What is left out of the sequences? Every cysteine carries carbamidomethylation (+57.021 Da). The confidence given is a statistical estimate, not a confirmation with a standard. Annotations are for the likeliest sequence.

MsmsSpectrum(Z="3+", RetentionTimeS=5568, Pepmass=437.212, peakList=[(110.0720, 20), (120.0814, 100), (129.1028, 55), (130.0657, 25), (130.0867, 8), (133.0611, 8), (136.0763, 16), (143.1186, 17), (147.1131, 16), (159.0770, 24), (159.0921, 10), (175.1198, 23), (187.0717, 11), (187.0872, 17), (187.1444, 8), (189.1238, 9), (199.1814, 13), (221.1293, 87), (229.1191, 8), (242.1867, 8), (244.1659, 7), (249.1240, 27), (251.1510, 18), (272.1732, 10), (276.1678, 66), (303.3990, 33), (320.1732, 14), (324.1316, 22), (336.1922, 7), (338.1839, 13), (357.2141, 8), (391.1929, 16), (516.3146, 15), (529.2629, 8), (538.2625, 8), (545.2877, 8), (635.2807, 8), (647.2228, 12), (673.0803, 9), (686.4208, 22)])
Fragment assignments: 175.12 [y1 +R]; 276.17 [y2 +T]; 391.19 [y3 +D]; 538.26 [y4 +F]; 242.19 [b2 +KL]; 357.21 [b3 +D]; 635.28 [y5-NH3]; 120.08 [imm. F]; 159.09 [imm. W]
Candidate: KLDWDNFDTR
ID confidence: 0.99
Runners-up: none
Modified residues: none
Calculated mass: 1308.6099 Da
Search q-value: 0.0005
Observed mass: 1308.614 Da

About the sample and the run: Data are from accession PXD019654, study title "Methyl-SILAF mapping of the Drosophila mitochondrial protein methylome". organism=Drosophila melanogaster. Cleaved with trypsin. Peptides were fragmented with HCD.